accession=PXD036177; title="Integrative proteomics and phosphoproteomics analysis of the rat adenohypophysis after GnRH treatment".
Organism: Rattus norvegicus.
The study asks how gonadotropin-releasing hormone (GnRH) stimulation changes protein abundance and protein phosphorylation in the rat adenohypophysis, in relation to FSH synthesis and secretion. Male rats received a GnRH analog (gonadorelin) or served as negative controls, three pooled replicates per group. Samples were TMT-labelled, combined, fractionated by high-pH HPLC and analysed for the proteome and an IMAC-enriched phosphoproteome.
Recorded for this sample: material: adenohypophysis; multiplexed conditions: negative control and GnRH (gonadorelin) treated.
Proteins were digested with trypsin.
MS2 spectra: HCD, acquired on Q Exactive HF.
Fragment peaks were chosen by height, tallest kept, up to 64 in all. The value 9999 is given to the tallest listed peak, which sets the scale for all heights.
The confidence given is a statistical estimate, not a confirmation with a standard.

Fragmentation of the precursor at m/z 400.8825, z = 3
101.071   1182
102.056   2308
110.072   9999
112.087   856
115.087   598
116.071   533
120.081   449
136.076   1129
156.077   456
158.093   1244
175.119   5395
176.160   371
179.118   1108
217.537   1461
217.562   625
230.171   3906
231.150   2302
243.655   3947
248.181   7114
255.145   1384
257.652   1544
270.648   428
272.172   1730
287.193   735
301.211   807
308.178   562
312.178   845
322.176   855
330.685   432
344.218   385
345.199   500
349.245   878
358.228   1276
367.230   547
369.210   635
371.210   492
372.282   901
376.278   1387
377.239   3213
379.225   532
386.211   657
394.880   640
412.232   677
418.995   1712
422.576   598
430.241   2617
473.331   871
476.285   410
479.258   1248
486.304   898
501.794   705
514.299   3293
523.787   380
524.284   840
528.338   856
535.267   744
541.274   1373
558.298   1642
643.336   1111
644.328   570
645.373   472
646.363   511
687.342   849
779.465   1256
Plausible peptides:
#1 (tmt)-FHQ(deam)QGTPR (confidence 99%)
Mass error: +0.5 ppm
Bond coverage: 6 of 7
Neutral mass: 1199.626 Da
Fragment ions: 101.071: immonium Q | 110.072: immonium H | 112.087: immonium R-NH3 | 120.081: immonium F | 158.093: y1-NH3 | 175.119: y1 | 230.171: tag ion | 255.145: y2-NH3 | 257.652: b2++ | 270.648: y5-H2O++ | 272.172: y2 | 322.176: b3++ | 349.245: a1 | 377.239: b1 | 394.880: parent-H2O+++ | 412.232: y4-H2O | 430.241: y4 | 486.304: a2 | 514.299: b2 | 541.274: y5-NH3 | 558.298: y5 | 643.336: b3 | 687.342: y6